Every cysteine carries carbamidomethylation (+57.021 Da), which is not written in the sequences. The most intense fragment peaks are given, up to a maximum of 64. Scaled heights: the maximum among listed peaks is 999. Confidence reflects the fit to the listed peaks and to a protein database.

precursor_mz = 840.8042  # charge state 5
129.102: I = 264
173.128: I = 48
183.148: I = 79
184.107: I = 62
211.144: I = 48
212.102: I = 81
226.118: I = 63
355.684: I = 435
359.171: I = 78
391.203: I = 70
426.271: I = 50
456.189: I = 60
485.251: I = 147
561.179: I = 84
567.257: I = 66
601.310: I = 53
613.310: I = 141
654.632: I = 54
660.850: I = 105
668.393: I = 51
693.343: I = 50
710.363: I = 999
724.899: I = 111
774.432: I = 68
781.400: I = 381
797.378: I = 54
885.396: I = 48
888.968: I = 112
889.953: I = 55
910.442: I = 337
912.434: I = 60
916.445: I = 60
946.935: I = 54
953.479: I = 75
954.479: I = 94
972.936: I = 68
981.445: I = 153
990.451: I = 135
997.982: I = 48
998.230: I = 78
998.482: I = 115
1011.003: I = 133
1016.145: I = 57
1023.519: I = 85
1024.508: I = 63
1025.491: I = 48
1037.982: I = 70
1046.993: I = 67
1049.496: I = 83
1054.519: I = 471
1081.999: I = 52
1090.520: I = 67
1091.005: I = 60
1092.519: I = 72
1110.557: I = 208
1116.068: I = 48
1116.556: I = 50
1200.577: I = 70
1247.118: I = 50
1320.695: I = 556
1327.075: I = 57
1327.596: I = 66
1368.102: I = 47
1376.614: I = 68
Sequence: NPFNKPN(deam)IETGENHNGQSISN(deam)ENDVKPISIEAPQFYR, 35% or NPFNKPNIETGENHN(deam)GQSISN(deam)ENDVKPISIEAPQFYR, 30% or NPFNKPNIETGEN(deam)HNGQSISN(deam)ENDVKPISIEAPQFYR, 10%
Precursor neutral mass: 4198.985 Da
Identified fragments, taking the likeliest candidate:
183.148  internal-PI-28
184.107  a2
211.144  internal-PI
212.102  b2
226.118  internal-PQ
355.684  y5^2+
359.171  b3
391.203  y6^2+
426.271  internal-KPIS
456.189  b4-17
485.251  y3
601.310  b5
613.310  y4
660.850  y11^2+
693.343  y5-17
710.363  y5
724.899  y12^2+
774.432  y13^2+
781.400  y6
888.968  y15^2+
910.442  y7
946.935  b17^2+
981.445  b18-18^2+
990.451  b18^2+
1011.003  y17^2+
1023.519  y8
1037.982  b19-18^2+
1046.993  b19^2+
1054.519  y18^2+
1081.999  b20-17^2+
1110.557  y9
1200.577  y32^3+
1247.118  y22^2+
1320.695  y11
1327.075  b24^2+
1368.102  b25-17^2+
1376.614  b25^2+

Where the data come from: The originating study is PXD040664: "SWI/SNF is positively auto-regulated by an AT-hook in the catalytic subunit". The sample is from Saccharomyces cerevisiae. Recorded for this sample: material: purified SWI/SNF complex bound to nucleosomes; treatment: BS3 crosslinking; dose: 115 uM BS3; time: 2 h crosslinking. Digestion: trypsin. The spectra come from LTQ Orbitrap Elite, and fragmentation was by HCD.